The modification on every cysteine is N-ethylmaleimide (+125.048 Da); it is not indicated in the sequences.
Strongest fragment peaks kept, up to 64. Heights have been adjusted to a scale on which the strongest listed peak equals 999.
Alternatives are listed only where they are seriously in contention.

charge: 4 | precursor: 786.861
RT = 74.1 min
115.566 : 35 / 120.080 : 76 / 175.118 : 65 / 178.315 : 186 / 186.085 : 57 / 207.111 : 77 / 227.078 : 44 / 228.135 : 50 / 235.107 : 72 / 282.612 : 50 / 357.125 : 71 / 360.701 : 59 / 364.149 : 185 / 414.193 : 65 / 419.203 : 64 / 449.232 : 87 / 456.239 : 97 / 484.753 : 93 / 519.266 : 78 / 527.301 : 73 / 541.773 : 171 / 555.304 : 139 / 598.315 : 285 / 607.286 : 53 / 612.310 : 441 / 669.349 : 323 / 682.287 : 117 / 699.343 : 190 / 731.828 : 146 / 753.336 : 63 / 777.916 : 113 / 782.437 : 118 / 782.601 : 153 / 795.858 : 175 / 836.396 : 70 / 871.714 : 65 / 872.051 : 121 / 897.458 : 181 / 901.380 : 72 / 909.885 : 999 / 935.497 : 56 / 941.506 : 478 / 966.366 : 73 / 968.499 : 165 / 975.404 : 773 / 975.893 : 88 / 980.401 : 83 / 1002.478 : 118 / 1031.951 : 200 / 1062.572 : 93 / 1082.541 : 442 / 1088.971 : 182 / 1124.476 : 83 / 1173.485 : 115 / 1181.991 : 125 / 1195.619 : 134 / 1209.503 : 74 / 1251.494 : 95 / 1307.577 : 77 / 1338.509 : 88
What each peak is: 175.12 y1 +R, 612.31 y5, 699.34 y6 +S, 836.40 y7 +H, 682.29 y11^2, 731.83 y12^2 +V, 795.86 y13^2 +Q, 909.89 y14^2 +C, 975.40 y15^2 +M, 1031.95 y16^2 +L, 1088.97 y17^2 +N, 1124.48 y18^2 +A, 1181.99 y19^2 +D, 456.24 b4, 555.30 b5 +V, 669.35 b6 +N, 782.44 b7 +L, 897.46 b8 +D, 449.23 b8^2, 968.50 b9 +A, 484.75 b9^2, 1082.54 b10 +N, 541.77 b10^2, 1195.62 b11 +L, 598.32 b11^2, 901.38 y14-17^2, 1173.49 y19-17^2, 782.60 p-17^4, 186.09 int AN, 228.14 int NL, 357.13 int CQ, 419.20 int HSPP
Best hit: RAPMVNLDANLMCQVCNQGHSPPENR
Chance of being right: 99%
Intensity explained: 70%
Bond coverage: 16 of 25
Measured neutral mass: 3143.415 Da

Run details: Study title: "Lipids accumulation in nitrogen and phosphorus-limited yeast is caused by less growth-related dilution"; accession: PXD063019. The study's record names Yarrowia lipolytica and Rhodotorula toruloides. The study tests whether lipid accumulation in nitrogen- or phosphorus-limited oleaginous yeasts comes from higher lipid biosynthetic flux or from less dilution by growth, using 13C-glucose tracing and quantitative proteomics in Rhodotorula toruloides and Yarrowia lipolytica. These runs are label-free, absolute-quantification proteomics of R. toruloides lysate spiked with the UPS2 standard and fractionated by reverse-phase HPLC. The sample: strain: IFO0880; material: cells; method: label-free data-dependent acquisition, Orbitrap Fusion Lumos. The proteins had been digested by trypsin. Fragmentation mode: HCD.